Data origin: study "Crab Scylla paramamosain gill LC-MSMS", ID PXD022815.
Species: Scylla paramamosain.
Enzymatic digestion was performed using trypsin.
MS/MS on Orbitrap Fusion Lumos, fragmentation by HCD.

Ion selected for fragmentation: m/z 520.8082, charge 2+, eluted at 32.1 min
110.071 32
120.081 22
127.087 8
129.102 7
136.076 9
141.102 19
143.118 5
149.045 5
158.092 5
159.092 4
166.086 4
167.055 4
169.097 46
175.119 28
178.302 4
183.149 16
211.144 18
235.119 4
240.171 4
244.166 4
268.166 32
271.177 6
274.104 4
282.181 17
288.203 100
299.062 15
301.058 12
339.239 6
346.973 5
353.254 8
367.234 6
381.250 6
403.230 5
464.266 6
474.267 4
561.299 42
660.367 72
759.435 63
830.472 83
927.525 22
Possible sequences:
1. LPAVVSADLR (prob. 99%)
PTMs: none; Theoretical neutral mass: 1039.6026 Da; Mass error: -0.7 ppm; Share of listed intensity explained: 80%; Residues the ladder does not order: none
Fragment ions: {"141.102": "int. PA-28", "158.092": "y1-17", "169.097": "int. PA", "175.119": "y1", "183.149": "a2", "211.144": "b2", "268.166": "int. PAV", "271.177": "y2-17", "274.104": "int. SAD", "282.181": "b3", "288.203": "y2", "353.254": "a4", "367.234": "int. PAVV", "381.250": "b4", "403.230": "y3", "464.266": "y9^2+", "474.267": "y4", "561.299": "y5", "660.367": "y6", "759.435": "y7", "830.472": "y8", "927.525": "y9"}